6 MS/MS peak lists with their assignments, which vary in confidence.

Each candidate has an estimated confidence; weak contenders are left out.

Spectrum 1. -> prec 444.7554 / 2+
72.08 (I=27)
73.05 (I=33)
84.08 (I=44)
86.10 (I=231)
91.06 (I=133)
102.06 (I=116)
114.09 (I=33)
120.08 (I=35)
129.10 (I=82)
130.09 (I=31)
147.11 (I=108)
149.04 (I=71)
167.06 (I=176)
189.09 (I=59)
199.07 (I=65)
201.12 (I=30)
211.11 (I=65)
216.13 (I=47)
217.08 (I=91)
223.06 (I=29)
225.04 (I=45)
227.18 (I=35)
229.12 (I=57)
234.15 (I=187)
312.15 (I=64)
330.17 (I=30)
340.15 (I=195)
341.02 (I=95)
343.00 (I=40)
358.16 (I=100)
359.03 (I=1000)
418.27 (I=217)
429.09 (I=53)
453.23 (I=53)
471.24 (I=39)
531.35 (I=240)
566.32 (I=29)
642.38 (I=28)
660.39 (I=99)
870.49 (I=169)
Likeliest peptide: (fo)-LSELIASK
Confidence in the match: 0.50
Also possible: LS(fo)ELIASK 0.35
Source protein: Alpha-1,4 glucan phosphorylase (SMACR_09126, A0A8S8ZGG3) | Residues: 550-557 | Protein's organism: Sordaria macrospora | Precursor neutral mass: 887.496 Da
Peaks accounted for (best match): 531.35 y5+, 86.10 imm(L/I), 418.27 y4+, 340.15 b3-H2O+, 234.15 y2+, 102.06 imm(E), 147.11 y1+, 358.16 b3+, 660.39 y6+, 217.08 int(SE), 129.10 y1-H2O+, 199.07 int(SE-H2O), 211.11 b2-H2O+, 189.09 int(SE-CO), 229.12 b2+, 453.23 b4-H2O+, 216.13 y2-H2O+, 84.08 imm(K-NH3), 471.24 b4+, 227.18 int(LI), 114.09 a1+, 130.09 y1-NH3+, 330.17 a3+, 201.12 a2+, 566.32 b5-H2O+, 642.38 y6-H2O+

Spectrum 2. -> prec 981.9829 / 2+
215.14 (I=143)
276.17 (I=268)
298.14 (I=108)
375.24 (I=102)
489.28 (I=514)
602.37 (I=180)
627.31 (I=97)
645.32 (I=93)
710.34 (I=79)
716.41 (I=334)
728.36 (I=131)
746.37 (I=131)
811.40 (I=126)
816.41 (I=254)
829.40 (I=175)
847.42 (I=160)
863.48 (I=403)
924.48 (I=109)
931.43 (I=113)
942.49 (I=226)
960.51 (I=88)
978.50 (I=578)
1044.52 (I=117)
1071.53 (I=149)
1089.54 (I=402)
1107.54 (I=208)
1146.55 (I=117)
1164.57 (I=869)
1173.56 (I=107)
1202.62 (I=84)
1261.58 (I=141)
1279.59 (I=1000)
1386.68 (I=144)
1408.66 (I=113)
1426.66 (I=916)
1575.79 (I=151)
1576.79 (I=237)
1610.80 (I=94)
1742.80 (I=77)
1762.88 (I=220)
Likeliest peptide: no reliable match
Precursor neutral mass: 1961.951 Da

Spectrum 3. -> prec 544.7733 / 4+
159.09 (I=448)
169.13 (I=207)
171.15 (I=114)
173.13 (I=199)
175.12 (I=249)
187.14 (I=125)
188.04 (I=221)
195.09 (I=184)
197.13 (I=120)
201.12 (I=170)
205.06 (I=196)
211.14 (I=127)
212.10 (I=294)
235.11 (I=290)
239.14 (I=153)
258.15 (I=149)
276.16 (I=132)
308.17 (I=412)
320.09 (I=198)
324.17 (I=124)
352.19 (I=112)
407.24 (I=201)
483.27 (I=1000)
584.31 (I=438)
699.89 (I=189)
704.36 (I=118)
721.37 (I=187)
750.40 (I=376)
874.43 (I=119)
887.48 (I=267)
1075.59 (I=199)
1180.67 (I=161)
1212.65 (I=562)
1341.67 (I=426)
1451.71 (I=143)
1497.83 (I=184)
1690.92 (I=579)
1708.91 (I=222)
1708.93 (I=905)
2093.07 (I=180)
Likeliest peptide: GM(ox)DFPNVSHVIQLHTPPNR via the M+1 peak
Confidence in the match: 0.90
Also possible: GM(ox)DFPN(deam)VSHVIQLHTPPNR 0.10
PTMs: oxidation on M2 | Matched intensity: 45% | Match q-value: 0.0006 | Source protein: ATP-dependent RNA helicase (SMACR_00881, A0A8S8ZN63) | Residues: 418-436 | Protein's organism: Sordaria macrospora | Precursor neutral mass: 2175.064 Da (M+1 peak)
Peaks accounted for (best match): 483.27 y4+, 1708.93 y15+, 1690.92 y15-H2O+, 584.31 y5+, 212.10 int(PN), 175.12 y1+, 1075.59 y9+, 320.09 b3+, 205.06 b2+, 699.89 y12++, 721.37 y6+, 1497.83 y13+, 324.17 int(VSH), 352.19 y6-H2O++

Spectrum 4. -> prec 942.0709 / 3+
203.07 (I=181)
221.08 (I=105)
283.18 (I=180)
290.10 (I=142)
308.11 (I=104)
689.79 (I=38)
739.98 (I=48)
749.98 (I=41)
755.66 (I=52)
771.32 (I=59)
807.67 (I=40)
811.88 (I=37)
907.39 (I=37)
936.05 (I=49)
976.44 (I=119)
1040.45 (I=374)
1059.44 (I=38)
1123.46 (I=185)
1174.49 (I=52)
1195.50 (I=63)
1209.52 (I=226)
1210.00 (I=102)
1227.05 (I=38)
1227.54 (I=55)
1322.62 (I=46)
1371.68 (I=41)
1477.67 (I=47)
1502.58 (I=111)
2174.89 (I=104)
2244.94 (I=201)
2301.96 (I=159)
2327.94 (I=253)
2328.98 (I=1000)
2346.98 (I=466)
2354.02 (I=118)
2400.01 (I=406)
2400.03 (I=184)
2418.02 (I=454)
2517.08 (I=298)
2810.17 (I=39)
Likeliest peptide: VGGGM(ox)LHDQEPGKPSDEHDDGATAVSDS
Confidence in the match: 0.90
PTMs: oxidation on M5 | Precursor error: +0.7 ppm | Matched intensity: 76% | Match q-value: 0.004 | Source protein: Band 7 domain-containing protein (SMACR_07504, A0A8S8ZGI3) | Residues: 83-110 | Protein's organism: Sordaria macrospora | Precursor neutral mass: 2823.191 Da | Cleavage: one end was not made by the enzyme
Peaks accounted for: 2328.98 b23-H2O+, 2346.98 b23+, 2418.02 b24+, 2400.01 b24-H2O+, 1040.45 b10+, 2517.08 b25+, 1209.52 b24++, 1123.46 b22++, 203.07 y2-H2O+, 283.18 int(PGK), 290.10 y3-H2O+, 976.44 b10-CH4SO+, 2354.02 b24-CH4SO+, 1502.58 y15+, 221.08 y2+, 308.11 y3+, 2174.89 b21+, 1195.50 y23-NH3++, 936.05 precursor-H2O+++, 1322.62 b13+, 1059.44 b20++

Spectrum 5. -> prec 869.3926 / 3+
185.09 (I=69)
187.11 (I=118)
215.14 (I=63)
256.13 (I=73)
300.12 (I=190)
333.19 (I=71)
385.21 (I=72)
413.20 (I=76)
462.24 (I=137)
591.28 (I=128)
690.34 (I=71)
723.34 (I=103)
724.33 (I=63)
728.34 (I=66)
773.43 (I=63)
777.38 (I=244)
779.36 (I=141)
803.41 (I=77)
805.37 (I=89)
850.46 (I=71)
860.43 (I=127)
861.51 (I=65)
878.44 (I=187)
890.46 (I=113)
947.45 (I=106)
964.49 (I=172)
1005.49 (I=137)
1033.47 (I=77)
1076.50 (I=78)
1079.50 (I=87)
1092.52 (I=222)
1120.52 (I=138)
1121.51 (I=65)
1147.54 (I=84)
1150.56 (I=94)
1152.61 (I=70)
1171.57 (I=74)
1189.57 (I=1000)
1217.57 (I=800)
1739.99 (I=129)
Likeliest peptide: SVSLT(fo)C(cam)M(ox)INGFYPSDISVEWEK
Confidence in the match: 0.15
Also possible: SVSLTC(cam)M(ox)INGFYPS(fo)DISVEWEK 0.10
Precursor neutral mass: 2605.156 Da
Peaks accounted for (best match): 1189.57 y10+, 777.38 y6+, 1092.52 y9+, 300.12 int(PSD), 1005.49 y8+, 462.24 y3+, 591.28 y4+, 187.11 b2+, 890.46 y7+, 413.20 int(PSDI), 1171.57 y10-H2O+, 256.13 b3-H2O+, 690.34 y5+

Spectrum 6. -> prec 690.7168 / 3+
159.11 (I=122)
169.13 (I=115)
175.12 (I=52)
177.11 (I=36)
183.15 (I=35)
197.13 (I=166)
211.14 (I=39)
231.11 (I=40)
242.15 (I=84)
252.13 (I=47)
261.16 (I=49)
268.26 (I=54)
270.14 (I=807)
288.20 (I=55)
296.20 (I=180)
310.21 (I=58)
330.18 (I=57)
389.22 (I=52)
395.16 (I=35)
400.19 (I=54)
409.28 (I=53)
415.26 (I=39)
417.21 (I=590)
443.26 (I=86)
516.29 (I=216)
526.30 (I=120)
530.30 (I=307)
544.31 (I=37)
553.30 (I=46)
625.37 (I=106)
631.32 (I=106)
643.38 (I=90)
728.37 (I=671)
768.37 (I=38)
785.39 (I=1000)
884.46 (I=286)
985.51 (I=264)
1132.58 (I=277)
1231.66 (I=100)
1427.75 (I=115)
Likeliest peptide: (fo)-LQFLLPVVFTVGPDVNQR
Confidence in the match: 0.65
Precursor neutral mass: 2069.129 Da
Peaks accounted for: 785.39 y7+, 270.14 b2+, 728.37 y6+, 417.21 b3+, 530.30 b4+, 884.46 y8+, 1132.58 y10+, 985.51 y9+, 516.29 y4+, 296.20 int(PVV), 197.13 int(PV), 169.13 int(PV-CO), 1427.75 y13+, 631.32 y5+, 625.37 b5-H2O+, 643.38 b5+, 443.26 int(PVVF), 242.15 a2+, 310.21 int(LPV), 409.28 int(LPVV), 175.12 y1+, 389.22 a3+, 261.16 int(FL), 252.13 b2-H2O+, 211.14 int(LP), 768.37 y7-NH3+, 544.31 int(PVVFT), 183.15 int(LP-CO)

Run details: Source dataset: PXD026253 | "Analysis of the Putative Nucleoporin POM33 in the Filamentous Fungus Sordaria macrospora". The sample originates from Sordaria macrospora. Digested with trypsin. Run on Q Exactive HF. Note that fragments of known charge are reported as if singly charged.